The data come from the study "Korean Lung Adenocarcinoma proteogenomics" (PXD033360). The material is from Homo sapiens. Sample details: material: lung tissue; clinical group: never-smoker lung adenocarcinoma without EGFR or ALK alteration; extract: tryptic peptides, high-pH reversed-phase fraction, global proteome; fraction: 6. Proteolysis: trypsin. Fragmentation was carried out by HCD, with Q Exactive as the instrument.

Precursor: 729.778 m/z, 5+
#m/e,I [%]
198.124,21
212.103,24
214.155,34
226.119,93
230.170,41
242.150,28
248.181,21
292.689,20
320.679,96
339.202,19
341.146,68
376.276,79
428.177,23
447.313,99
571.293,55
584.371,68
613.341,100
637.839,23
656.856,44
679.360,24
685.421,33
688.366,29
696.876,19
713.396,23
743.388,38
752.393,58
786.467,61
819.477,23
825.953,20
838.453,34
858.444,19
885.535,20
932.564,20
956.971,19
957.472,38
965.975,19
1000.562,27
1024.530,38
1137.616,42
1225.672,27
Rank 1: [+229.1629]-EM[+15.9949]EPLGWIHTQPNESPQLSPQDVTTHAK[+229.1629]
ID confidence: probable, 90%
Next best: nothing close
Modified residues: a TMT 6/10/11-plex tag on the N-terminus, oxidation on M2 and a TMT 6/10/11-plex tag on K28; Molecular formula: C154[13C]8H252N40[15N]2O51S; Calculated mass: 3643.8346 Da; Share of listed intensity explained: 59%; Bonds covered: 11 of 27; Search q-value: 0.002; Observed mass: 3643.854 Da; Order not fixed by the main ion series: E1-S15, P16-Q17, P20-Q21
Annotation:
y9^2+	613.341
y2	447.313
y1	376.276
y3	584.371
internal-PNE	341.146
y5	786.467
b3-CH4SO	571.293
y10^2+	656.856
b8-CH4SO	1137.616
whole tag	230.170
b7-CH4SO	1024.530
b6-CH4SO	838.453
y4	685.421
y7	1000.562
y9	1225.672
internal-PNES	428.177
y11^2+	713.396
y13^2+	825.953
y3^2+	292.689
y6	885.535
internal-PQL	339.202